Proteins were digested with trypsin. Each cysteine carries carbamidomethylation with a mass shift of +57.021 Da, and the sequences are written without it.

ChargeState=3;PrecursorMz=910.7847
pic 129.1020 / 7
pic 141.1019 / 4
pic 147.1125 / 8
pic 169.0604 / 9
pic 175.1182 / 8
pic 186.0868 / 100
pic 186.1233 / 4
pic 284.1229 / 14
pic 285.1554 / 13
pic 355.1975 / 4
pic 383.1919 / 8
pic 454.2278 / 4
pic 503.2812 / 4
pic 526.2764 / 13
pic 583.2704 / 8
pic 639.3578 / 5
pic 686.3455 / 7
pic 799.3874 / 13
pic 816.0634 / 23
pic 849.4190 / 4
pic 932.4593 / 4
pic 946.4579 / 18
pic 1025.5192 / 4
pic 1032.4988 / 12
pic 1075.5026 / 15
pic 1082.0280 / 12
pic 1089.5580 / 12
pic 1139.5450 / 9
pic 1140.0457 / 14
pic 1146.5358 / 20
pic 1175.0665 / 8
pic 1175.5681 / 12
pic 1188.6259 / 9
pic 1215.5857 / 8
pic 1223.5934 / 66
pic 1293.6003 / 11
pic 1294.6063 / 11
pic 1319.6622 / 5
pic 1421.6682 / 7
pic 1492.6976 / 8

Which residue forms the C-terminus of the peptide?
Arginine, symbol R.

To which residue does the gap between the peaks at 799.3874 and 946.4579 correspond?
Difference 147.0705, in line with phenylalanine (F) (residue mass 147.0684).

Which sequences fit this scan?
ANVPADVAEKDKAQFAEFCIGFFR (0.99)

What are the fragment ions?
186.09 b2; 1223.59 y21^2; 816.06 y21^3; 1146.54 y9; 946.46 y7; 1075.50 y8; 284.12 internal PAD; 1140.05 y19^2 M+1; 799.39 y6; 285.16 b3; 526.28 y4; 1082.03 y18^2; 1175.57 y20^2 M+1; 1032.50 y17^2; 1294.61 y10 M+1; 1293.60 y10; 169.06 b2-NH3; 1139.55 y19^2; 583.27 internal PADVAE; 1492.70 y12; 175.12 y1; 1175.07 y20^2; 383.19 internal VPAD; 1421.67 y11; 639.36 y5; 454.23 internal PADVA; 932.46 y15^2